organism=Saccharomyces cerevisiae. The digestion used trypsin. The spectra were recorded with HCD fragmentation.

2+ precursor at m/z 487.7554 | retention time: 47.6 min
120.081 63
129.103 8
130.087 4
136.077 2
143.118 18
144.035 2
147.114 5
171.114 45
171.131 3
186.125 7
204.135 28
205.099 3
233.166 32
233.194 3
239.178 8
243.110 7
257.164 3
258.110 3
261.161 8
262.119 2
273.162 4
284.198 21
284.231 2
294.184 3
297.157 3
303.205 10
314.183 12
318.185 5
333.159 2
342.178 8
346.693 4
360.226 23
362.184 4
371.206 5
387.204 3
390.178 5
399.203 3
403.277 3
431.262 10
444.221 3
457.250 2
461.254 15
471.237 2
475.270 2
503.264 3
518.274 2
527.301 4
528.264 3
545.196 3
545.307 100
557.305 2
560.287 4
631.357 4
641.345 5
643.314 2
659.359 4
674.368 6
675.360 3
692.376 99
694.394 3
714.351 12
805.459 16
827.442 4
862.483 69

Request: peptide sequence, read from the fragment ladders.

Neutral mass 973.496 Da (precursor m/z 487.7554, 2+).

From the C-terminus, the y series, with water plus one proton (19.018) as its origin:
y1 147.114: +128.096 = K
y2 294.184: +147.070 = F
y3 457.250: +163.066 = Y
y? 643.314: +186.064 = a gap (could be W, or A + D, or E + G, in either order)
y? 714.351: +71.037 = A
y? 827.442: +113.091 = L/I
Final y -> MH+: 147.06 = F

These singly charged ions give only part of the sequence: FLA<186.064>YFK. Leu and Ile weigh the same, so both are written L.

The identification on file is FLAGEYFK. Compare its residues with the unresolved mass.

186.064 = GE (calculated 186.064)
Whole peptide: calculated 973.491 Da, measured 973.496.

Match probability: 0.99
Fragment assignments: 120.08 = imm F, 129.10 = y1-H2O, 130.09 = y1-NH3, 136.08 = imm Y, 147.11 = y1, 233.17 = a2, 258.11 = AGE internal, 261.16 = b2, 294.18 = y2, 457.25 = y3, 643.31 = y5, 714.35 = y6, 827.44 = y7